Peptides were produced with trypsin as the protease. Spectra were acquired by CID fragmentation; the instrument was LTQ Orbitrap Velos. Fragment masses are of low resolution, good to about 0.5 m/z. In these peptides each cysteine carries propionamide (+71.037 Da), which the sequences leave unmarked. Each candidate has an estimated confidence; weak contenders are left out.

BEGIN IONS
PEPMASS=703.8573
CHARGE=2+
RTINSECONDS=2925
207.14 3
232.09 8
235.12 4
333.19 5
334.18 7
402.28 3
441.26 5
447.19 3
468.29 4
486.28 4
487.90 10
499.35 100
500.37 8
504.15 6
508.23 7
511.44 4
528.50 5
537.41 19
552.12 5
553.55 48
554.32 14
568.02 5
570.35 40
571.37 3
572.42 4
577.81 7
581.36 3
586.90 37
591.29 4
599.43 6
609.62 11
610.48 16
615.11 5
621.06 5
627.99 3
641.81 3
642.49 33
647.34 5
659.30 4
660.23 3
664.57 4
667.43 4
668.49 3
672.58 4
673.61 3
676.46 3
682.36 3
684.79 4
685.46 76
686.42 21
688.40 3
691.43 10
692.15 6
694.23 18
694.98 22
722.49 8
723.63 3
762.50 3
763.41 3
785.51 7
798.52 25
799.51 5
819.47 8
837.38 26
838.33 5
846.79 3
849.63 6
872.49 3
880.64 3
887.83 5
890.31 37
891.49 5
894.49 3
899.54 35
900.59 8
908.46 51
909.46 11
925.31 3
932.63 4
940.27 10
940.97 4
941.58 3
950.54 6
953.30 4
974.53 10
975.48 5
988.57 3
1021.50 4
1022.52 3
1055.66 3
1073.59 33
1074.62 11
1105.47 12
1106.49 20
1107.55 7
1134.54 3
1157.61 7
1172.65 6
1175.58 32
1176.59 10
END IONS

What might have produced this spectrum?
SFVCTLDAPGIGR
Certainty: 99%
Alternatives: n/a

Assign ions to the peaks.
y5+ = 499.35, y7+ = 685.46, b8+ = 908.46, y6+ = 570.35, y11++ = 586.90, y9+ = 899.54, y10+ = 1073.59, b11+ = 1175.58, b7+ = 837.38, y8+ = 798.52, prec-H2O++ = 694.98, y7+ 13C = 686.42, y10++ = 537.41, y10+ 13C = 1074.62, b8+ 13C = 909.46, b11+ 13C = 1176.59, b7-H2O+ = 819.47, y5+ 13C = 500.37, b6+ = 722.49, y9+ 13C = 900.59, y2+ = 232.09, b3+ = 334.18, b4+ = 508.23, b11-H2O+ = 1157.61, y11+ = 1172.65, y8+ 13C = 799.51, b7+ 13C = 838.33, b2+ = 235.12, y7-H2O+ = 667.43, b5-H2O+ = 591.29, y6+ 13C = 571.37, y4+ = 402.28, a2+ = 207.14, a5+ = 581.36, b6+ 13C = 723.63, y10-H2O+ = 1055.66

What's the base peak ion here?
The peak at m/z 499.35 is the ion y5+, which here means the last 5 residues (PGIGR), charge 1+.

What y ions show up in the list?
y2, y4, y5, y6, y7, y8, y9, y10 and y11.

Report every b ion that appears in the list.
b2, b3, b4, b6, b7, b8 and b11.